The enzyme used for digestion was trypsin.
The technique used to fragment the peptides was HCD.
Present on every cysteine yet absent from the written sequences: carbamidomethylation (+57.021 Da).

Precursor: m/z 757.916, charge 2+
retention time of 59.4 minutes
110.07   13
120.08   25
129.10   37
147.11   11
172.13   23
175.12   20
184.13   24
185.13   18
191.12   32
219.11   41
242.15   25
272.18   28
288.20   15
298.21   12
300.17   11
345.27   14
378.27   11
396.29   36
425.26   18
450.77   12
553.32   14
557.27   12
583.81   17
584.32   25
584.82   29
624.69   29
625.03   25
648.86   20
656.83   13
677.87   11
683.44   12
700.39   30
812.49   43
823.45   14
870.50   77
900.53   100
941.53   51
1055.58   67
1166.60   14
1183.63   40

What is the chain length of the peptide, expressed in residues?
13 residues long.

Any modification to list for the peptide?
No, none.

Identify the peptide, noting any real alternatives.
- AFIQNAGLFQHLR (confidence 99%)

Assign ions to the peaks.
870.50 (y(7)); 1055.58 (y(9)); 941.53 (y(8)); 219.11 (b(2)); 1183.63 (y(10)); 191.12 (a(2)); 700.39 (y(5)); 242.15 (int(IQ)); 120.08 (Imm-F); 175.12 (y(1)); 648.86 (y(11)(2+)); 425.26 (y(3)); 583.81 (y(10)-NH3(2+)); 288.20 (y(2)); 1166.60 (y(10)-NH3); 553.32 (y(4)); 110.07 (Imm-H); 557.27 (b(5)-NH3)

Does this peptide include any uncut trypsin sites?
Count: 0.